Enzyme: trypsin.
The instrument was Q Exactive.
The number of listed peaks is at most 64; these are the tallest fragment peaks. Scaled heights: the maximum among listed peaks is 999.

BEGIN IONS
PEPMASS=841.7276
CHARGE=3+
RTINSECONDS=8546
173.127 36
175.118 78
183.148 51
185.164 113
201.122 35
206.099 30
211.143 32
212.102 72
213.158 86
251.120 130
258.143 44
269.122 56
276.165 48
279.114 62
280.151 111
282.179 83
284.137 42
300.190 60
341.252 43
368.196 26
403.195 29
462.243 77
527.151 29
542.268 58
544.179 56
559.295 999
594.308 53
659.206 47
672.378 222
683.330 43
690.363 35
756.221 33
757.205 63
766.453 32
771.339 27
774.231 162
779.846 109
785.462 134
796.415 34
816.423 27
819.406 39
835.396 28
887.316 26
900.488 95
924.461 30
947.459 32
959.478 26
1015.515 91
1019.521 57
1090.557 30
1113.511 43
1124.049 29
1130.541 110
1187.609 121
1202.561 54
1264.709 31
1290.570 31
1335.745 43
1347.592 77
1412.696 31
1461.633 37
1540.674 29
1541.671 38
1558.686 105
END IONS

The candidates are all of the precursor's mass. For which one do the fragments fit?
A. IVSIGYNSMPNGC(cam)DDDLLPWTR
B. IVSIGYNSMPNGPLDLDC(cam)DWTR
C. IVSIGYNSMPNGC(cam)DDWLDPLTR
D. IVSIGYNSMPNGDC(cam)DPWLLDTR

IVSIGYNSMPNGC(cam)DDDLLPWTR, listed as A.

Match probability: 99%
Peak assignments: {"175.12": "y1", "276.17": "y2", "462.24": "y3", "559.30": "y4", "280.15": "y4++", "672.38": "y5", "785.46": "y6", "900.49": "y7", "1015.52": "y8", "1130.54": "y9", "1290.57": "y10", "1347.59": "y11", "1461.63": "y12", "1558.69": "y13", "779.85": "y13++", "213.16": "b2", "300.19": "b3", "542.27": "y4-NH3", "1113.51": "y9-NH3", "1540.67": "y13-H2O", "1541.67": "y13-NH3", "771.34": "y13-NH3++", "282.18": "b3-H2O", "816.42": "b8-H2O", "947.46": "b9-H2O", "185.16": "a2", "173.13": "int(SI-CO)", "183.15": "int(LP-CO)", "201.12": "int(SI)", "211.14": "int(LP)", "212.10": "int(PN)", "258.14": "int(SIG)", "269.12": "int(PNG)", "284.14": "int(PW)", "544.18": "int(PNGC(cam)D)", "659.21": "int(PNGC(cam)DD)"}
Looks chimeric with: MFLGDNAHLNPINEYLSASYQK, charge 3, m/z 842.41; its peaks: b2 279.11, y6 683.33, y7 796.42, y8 959.48, y10 1202.56, y12 1412.70